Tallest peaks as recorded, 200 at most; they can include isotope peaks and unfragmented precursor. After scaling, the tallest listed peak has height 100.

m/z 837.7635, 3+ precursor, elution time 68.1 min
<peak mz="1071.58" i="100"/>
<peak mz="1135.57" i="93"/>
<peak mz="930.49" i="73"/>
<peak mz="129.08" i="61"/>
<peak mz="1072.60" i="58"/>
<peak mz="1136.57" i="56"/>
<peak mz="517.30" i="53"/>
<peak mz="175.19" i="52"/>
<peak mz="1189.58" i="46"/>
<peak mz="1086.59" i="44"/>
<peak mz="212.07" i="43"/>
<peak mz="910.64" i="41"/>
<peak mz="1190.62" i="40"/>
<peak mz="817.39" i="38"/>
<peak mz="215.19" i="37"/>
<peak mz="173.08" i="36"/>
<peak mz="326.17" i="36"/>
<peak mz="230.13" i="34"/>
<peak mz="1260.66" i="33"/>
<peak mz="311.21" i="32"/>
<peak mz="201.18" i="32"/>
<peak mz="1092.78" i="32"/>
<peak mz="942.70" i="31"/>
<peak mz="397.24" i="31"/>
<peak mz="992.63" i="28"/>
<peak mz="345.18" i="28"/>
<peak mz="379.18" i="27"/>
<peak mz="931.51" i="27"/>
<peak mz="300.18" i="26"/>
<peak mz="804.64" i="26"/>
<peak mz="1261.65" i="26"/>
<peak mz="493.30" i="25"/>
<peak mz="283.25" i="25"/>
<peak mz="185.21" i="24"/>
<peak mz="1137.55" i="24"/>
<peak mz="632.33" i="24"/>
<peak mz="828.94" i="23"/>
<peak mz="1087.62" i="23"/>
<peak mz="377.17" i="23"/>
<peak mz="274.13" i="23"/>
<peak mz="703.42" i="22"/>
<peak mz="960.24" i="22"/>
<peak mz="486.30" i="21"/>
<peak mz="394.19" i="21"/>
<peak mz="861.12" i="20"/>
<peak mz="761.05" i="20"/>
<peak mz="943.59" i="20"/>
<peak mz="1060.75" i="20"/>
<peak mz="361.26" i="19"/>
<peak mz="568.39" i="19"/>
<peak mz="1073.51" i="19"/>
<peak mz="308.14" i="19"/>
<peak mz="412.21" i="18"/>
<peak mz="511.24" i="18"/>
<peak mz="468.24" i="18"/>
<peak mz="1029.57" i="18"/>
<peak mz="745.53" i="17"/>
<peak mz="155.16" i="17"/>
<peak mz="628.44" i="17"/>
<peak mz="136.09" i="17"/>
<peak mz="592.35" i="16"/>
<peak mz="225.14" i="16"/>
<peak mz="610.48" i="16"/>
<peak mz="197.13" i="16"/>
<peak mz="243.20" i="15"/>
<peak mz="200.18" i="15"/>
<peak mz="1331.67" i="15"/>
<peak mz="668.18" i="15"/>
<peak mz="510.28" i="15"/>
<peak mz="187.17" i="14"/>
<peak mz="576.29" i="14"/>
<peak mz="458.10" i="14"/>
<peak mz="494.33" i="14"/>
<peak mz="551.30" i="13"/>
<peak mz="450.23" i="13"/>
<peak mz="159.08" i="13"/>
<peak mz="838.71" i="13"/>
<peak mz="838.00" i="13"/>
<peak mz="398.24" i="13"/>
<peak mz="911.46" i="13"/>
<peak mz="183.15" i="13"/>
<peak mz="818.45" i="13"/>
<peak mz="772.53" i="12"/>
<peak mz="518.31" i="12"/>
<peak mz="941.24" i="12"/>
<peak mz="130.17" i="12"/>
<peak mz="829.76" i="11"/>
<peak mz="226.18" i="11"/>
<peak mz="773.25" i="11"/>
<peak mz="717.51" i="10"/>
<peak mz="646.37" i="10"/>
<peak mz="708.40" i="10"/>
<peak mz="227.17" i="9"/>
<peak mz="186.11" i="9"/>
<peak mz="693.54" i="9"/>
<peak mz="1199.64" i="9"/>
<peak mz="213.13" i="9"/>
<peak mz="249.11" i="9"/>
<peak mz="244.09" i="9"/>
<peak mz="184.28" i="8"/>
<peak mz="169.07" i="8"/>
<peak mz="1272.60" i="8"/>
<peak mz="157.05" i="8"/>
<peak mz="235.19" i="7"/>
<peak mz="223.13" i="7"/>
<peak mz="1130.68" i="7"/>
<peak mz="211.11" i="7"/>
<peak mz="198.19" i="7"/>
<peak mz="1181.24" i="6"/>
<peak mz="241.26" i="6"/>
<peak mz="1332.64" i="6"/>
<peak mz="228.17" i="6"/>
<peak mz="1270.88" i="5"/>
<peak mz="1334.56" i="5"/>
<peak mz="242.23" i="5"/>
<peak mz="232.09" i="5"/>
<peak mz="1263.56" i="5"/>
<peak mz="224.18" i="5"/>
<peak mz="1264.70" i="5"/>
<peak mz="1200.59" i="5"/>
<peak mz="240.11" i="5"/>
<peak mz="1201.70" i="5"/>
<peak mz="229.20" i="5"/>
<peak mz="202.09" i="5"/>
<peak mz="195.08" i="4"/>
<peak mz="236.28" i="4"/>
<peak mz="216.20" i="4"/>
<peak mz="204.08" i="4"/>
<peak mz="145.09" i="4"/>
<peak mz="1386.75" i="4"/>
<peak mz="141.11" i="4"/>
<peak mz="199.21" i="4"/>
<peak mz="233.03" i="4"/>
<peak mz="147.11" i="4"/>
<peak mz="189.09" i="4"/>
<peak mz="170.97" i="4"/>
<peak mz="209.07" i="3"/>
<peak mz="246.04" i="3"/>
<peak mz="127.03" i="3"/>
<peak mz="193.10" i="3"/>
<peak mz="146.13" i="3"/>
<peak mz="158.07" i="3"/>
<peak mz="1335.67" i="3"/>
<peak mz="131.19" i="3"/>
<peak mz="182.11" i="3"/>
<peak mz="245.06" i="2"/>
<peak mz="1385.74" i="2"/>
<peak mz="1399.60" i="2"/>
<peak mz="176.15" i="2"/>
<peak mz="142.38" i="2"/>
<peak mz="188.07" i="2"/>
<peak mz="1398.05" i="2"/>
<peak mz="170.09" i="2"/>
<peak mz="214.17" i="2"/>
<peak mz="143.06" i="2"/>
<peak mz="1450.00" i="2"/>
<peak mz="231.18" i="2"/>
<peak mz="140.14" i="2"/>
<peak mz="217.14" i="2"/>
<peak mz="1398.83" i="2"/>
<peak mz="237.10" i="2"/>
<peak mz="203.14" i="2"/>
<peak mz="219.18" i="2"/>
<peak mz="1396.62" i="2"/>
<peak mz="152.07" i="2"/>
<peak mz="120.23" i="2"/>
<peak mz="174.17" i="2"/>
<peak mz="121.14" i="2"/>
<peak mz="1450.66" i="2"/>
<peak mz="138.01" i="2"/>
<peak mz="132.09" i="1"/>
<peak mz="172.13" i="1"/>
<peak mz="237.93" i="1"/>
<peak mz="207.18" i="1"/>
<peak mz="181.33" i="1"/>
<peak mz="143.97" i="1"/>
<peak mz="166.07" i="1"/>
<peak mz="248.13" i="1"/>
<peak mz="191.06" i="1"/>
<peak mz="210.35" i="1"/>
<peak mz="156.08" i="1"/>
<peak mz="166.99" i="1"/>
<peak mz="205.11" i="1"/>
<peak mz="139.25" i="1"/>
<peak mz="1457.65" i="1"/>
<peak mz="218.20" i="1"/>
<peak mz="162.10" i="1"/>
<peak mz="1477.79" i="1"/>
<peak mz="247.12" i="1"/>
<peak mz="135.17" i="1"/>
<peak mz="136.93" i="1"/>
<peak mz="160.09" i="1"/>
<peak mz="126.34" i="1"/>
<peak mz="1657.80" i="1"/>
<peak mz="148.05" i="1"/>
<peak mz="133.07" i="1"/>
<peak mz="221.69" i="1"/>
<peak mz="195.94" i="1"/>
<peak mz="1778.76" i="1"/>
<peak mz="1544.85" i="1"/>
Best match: GATVSLVYLSADAKPGATGLESTM[Oxidation]R
Confidence in the match: confident, 99%
Competing matches: -
Modified residues: oxidation on M24 | Elemental formula: C107H179N29O38S | Theoretical neutral mass: 2510.2687 Da | Matched intensity: 26% | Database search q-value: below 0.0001 | Protein: 3-oxoacyl-acyl-carrier protein reductase FabG4 (fabG4, I7G1P3) | Taxon: Mycolicibacterium smegmatis | Neutral mass: 2510.269 Da | Order taken from the database: G1-A2, V4-V7, A11-D12, P15-A17, T18-E21, S22-M24
Fragment matches: 129.08: b2 | 136.09: imm Y | 157.05: y1-H2O | 175.19: y1 | 212.07: y3++ or b3-H2O | 230.13: b3 | 311.21: b4-H2O | 510.28: y4 | 568.39: y11++ or y17-H2O+++ | 628.44: b7 | 632.33: y12++ | 668.18: y13++ | 761.05: y15++ | 804.64: y16++ | 861.12: y17++ | 910.64: y8 | 911.46: y8 isotope | 942.70: y18++ | 1086.59: b23-H2O++ | 1135.57: y11 | 1136.57: y11 isotope | 1263.56: y12 | 1264.70: y12 isotope | 1334.56: y13 | 1335.67: y13 isotope

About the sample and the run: The material is from Mycolicibacterium smegmatis. Enzymatic digestion was performed using trypsin. Which instrument? Orbitrap Fusion. Expect fragment mass errors of up to 0.5 m/z.